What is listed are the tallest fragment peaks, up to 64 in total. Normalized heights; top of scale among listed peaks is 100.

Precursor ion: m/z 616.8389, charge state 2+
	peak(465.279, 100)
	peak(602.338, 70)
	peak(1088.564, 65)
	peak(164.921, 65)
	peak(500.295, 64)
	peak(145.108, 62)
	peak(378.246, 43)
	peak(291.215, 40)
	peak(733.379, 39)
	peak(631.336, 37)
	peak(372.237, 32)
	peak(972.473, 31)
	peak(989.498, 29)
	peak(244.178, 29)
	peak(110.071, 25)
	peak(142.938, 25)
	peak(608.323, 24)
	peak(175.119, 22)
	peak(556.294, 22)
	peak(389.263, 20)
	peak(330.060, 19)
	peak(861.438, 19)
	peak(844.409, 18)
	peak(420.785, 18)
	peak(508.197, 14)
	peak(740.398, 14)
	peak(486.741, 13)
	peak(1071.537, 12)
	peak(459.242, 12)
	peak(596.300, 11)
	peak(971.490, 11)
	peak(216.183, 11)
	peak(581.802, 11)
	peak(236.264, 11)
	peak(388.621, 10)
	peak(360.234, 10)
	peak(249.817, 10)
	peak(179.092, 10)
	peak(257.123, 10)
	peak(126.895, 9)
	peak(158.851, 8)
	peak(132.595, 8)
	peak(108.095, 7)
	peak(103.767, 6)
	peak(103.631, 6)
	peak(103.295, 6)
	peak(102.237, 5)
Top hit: [iTRAQ4plex]-VQQMHSSK[iTRAQ4plex]
Probability: 99%
Mods: an iTRAQ 4-plex tag on the N-terminus and an iTRAQ 4-plex tag on K8
Molecular formula: C46[13C]6H89N15[15N]2O15S
Calculated monoisotopic mass: 1231.6587 Da
Mass error: +3.7 ppm
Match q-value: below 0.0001
Precursor neutral mass: 1231.663 Da
Identified fragments:
	peak(465.279, 100) y3
	peak(602.338, 70) y4
	peak(1088.564, 65) unknown
	peak(164.921, 65) unknown
	peak(500.295, 64) b3
	peak(145.108, 62) cleaved tag
	peak(378.246, 43) y2
	peak(291.215, 40) y1
	peak(733.379, 39) y5
	peak(631.336, 37) b4
	peak(372.237, 32) b2
	peak(972.473, 31) y7-17
	peak(989.498, 29) y7
	peak(244.178, 29) b1
	peak(110.071, 25) imm H
	peak(142.938, 25) unknown
	peak(608.323, 24) p-17^2
	peak(175.119, 22) unknown
	peak(556.294, 22) unknown
	peak(389.263, 20) unknown
	peak(330.060, 19) unknown
	peak(861.438, 19) y6
	peak(844.409, 18) y6-17
	peak(420.785, 18) unknown
	peak(508.197, 14) unknown
	peak(740.398, 14) unknown
	peak(486.741, 13) y7-17^2
	peak(1071.537, 12) unknown
	peak(459.242, 12) unknown
	peak(596.300, 11) unknown
	peak(971.490, 11) y7-18
	peak(216.183, 11) a1
	peak(581.802, 11) unknown
	peak(236.264, 11) unknown
	peak(388.621, 10) unknown
	peak(360.234, 10) y2-18
	peak(249.817, 10) unknown
	peak(179.092, 10) unknown
	peak(257.123, 10) internal-QQ
	peak(126.895, 9) unknown
	peak(158.851, 8) unknown
	peak(132.595, 8) unknown
	peak(108.095, 7) unknown
	peak(103.767, 6) unknown
	peak(103.631, 6) unknown
	peak(103.295, 6) unknown
	peak(102.237, 5) unknown

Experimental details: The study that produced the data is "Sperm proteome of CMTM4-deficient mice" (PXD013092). Sample source (organism): Mus musculus. The digestion used trypsin. MS/MS acquired on Q Exactive.